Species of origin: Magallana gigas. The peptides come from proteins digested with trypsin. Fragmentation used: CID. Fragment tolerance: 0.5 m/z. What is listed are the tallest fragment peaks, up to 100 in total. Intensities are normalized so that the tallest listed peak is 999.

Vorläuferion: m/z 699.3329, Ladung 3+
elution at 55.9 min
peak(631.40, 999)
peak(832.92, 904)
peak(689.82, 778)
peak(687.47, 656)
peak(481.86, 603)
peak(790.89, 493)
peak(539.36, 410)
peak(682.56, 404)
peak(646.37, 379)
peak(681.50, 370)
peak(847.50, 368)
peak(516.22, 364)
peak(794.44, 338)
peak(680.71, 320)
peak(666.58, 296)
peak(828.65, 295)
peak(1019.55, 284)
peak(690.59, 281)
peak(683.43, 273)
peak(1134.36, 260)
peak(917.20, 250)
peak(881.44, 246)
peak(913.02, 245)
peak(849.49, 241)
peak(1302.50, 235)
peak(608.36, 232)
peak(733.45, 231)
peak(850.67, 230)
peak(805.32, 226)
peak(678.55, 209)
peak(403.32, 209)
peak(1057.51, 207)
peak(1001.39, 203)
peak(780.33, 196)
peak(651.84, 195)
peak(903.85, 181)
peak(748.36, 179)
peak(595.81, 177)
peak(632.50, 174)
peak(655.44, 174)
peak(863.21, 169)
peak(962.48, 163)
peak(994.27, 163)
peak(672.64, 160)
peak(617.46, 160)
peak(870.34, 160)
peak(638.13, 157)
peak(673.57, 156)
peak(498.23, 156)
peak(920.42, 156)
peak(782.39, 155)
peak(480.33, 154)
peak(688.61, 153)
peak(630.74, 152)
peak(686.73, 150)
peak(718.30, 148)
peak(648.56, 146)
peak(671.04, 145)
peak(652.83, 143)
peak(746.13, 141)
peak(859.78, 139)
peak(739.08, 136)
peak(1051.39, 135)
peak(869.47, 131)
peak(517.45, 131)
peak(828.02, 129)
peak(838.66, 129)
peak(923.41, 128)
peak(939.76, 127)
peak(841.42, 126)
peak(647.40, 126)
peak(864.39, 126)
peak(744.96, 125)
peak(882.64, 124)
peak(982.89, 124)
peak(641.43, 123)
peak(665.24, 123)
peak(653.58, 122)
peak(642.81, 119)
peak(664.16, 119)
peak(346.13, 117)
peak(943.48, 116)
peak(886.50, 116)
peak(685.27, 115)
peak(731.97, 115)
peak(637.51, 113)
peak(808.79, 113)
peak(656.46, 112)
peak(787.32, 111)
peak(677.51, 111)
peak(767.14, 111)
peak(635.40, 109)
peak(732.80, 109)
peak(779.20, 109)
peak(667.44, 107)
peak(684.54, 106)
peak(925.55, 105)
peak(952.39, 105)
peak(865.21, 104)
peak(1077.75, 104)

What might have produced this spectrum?
GTIMLDSSTIDPAVSQDM[Oxidation]AK - 99%

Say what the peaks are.
b6+ at 631.40, y13++ at 689.82, y9++ at 481.86, y15++ at 790.89, y10++ at 539.36, y12++ at 646.37, y16++ at 847.50, b5+ at 516.22, y7+ at 794.44, b10+ at 1019.55, y17++ at 913.02, b13+ at 1302.50, y5+ at 608.36, y14++ at 733.45, b8+ at 805.32, b4+ or b8++ at 403.32, b13++ at 651.84, y11++ at 595.81, b6+ isotope at 632.50, y9+ at 962.48, b5-H2O+ at 498.23, y4+ at 480.33, b7+ at 718.30, b15++ at 744.96, b8-H2O+ at 787.32

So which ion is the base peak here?
Assignment for m/z 631.40: b6+, i.e. the first 6 residues (GTIMLD), charge 1+.